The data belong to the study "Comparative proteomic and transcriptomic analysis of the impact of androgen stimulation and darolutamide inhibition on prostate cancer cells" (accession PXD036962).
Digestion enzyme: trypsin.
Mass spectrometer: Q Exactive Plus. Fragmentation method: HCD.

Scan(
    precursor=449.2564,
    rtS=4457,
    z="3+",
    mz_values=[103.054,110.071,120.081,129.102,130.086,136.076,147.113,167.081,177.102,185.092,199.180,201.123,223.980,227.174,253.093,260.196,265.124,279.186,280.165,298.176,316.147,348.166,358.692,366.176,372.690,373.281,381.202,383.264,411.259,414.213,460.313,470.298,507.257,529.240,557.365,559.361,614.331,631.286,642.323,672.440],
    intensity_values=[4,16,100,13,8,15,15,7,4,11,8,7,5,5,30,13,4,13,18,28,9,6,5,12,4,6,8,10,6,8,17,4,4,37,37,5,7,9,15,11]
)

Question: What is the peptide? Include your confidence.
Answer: YIHDLFPSLIK
Certainty: 0.99
Runners-up: none

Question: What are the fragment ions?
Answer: 110.071 Imm-H, 120.081 Imm-F, 129.102 y1-18, 130.086 y1-17, 136.076 Imm-Y, 147.113 y1, 167.081 internal-PS-18, 185.092 internal-PS, 199.180 internal-LI-28, 201.123 internal-SL, 227.174 internal-LI, 253.093 internal-HD, 260.196 y2, 265.124 b4(2+), 279.186 y5(2+), 280.165 internal-PSL-18, 298.176 internal-PSL, 366.176 internal-IHD, 373.281 y3, 411.259 internal-PSLI, 414.213 b3, 460.313 y4, 529.240 b4, 557.365 y5, 614.331 a5, 642.323 b5

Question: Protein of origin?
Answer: Ubiquitin carboxyl-terminal hydrolase 34 (USP34, Q70CQ2), residues 424 to 434.

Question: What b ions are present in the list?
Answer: b3, b4 and b5.

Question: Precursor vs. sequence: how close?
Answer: The calculated m/z comes out at 449.2553, for an error of +2.4 ppm.

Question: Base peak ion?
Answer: m/z 120.081 represents Imm-F, namely the immonium ion of phenylalanine.